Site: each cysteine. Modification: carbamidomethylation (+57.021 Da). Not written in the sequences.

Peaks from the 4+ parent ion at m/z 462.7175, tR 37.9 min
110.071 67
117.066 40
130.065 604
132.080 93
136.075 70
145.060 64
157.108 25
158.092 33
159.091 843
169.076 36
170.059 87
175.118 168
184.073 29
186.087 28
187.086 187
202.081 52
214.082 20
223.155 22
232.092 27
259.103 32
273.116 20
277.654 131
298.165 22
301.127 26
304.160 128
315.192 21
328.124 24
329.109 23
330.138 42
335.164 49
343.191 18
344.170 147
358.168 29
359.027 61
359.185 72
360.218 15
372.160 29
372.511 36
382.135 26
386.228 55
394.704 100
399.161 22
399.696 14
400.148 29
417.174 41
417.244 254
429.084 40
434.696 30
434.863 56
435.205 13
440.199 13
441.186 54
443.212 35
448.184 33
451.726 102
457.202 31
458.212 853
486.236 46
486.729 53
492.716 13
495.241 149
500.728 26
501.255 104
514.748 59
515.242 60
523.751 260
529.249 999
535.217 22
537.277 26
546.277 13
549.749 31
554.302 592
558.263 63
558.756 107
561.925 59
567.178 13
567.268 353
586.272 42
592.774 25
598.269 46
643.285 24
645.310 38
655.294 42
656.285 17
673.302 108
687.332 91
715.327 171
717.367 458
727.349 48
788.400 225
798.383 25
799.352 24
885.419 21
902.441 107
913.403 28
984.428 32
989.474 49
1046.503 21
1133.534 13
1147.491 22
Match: RWDAWSGSNAYHIER (secure)
Formula: C82H114N26O24; Mass error: -4.9 ppm; Explained intensity: 74%; Backbone bonds with an ion: 12 of 14; Protein: Beta-crystallin A3 (CRYBA1, P05813); Taxon: Homo sapiens; Observed mass: 1846.841 Da; Order not shown by the fragments: R1-D3
Peaks accounted for:
ion	m/z
y(1)	175.118
y(2)	304.160
y(3)	417.244
y(4)	554.302
y(4)++	277.654
y(5)	717.367
y(5)++	359.185
y(6)	788.400
y(6)++	394.704
y(7)	902.441
y(7)++	451.726
y(8)	989.474
y(8)++	495.241
y(9)	1046.503
y(9)++	523.751
y(10)	1133.534
y(10)++	567.268
b(3)	458.212
b(4)	529.249
b(5)	715.327
b(5)++	358.168
y(1)-H2O	157.108
y(1)-NH3	158.092
y(4)-NH3	537.277
y(7)-NH3	885.419
y(7)-NH3++	443.212
y(8)-H2O++	486.236
y(8)-NH3++	486.729
y(9)-H2O++	514.748
y(9)-NH3++	515.242
y(10)-H2O++	558.263
y(10)-NH3++	558.756
b(3)-H2O	440.199
b(3)-NH3	441.186
a(2)	315.192
a(4)	501.255
a(5)	687.332
int. SG-CO	117.066
int. SG	145.060
int. SN-H2O	184.073
int. NA	186.087
int. SN	202.081
int. SGS-H2O	214.082
int. SGS	232.092
int. GSN	259.103
int. SNA	273.116
int. YH	301.127
int. GSNA	330.138
H immonium	110.071
Y immonium	136.075
W immonium	159.091

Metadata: Species sampled: Homo sapiens. Method used for fragmentation: HCD.